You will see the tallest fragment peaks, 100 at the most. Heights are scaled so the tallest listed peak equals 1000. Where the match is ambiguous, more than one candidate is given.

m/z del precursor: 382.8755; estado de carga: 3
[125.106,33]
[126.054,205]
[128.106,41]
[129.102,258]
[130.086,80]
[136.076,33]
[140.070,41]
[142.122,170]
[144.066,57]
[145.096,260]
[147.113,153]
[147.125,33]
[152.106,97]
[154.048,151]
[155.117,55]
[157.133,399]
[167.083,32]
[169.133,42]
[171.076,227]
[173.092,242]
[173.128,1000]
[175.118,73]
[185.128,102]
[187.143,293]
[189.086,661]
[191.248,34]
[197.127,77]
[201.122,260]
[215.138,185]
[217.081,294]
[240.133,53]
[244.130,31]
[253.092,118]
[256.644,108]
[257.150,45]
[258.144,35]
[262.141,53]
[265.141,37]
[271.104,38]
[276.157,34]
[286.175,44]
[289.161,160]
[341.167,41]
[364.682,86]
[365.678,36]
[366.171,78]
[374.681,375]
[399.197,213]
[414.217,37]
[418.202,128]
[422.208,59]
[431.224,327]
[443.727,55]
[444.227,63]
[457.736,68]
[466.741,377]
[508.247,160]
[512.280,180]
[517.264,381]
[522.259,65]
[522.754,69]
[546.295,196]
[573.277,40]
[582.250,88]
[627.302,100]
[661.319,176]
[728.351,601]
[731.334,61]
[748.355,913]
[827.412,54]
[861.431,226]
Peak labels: [(175.118, "y_1+"), (187.143, "a_2+"), (197.127, "b_2-H2O+"), (215.138, "b_2+"), (265.141, "y_4-NH3++"), (286.175, "b_3+"), (289.161, "y_2+"), (365.678, "y_6-H2O++"), (366.171, "y_6-NH3++"), (374.681, "y_6++"), (418.202, "y_3+"), (431.224, "y_7++"), (457.736, "y_8-H2O++"), (466.741, "y_8++"), (517.264, "y_9++"), (546.295, "y_4+"), (661.319, "y_5+"), (731.334, "y_6-NH3+"), (748.355, "y_6+"), (861.431, "y_7+")]
Suggested sequence: LTAISDKENR (near certain)
Theoretical neutral mass: 1145.6041 Da | Precursor error: +0.5 ppm | Intensity explained: 36% | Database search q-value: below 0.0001 | Protein match: DUF4476 domain-containing protein (CELE_R148.3, Q8ITY8) | Species: Caenorhabditis elegans

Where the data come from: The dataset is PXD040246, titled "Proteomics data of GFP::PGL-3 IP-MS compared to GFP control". Species: Caenorhabditis elegans. The sample: material: embryos; treatment: heat stress (26 °C); extract: GFP-Trap immunoprecipitation. Proteins were proteolysed with trypsin. The fragmentation method was HCD, and the measurements were made on Orbitrap Exploris 480.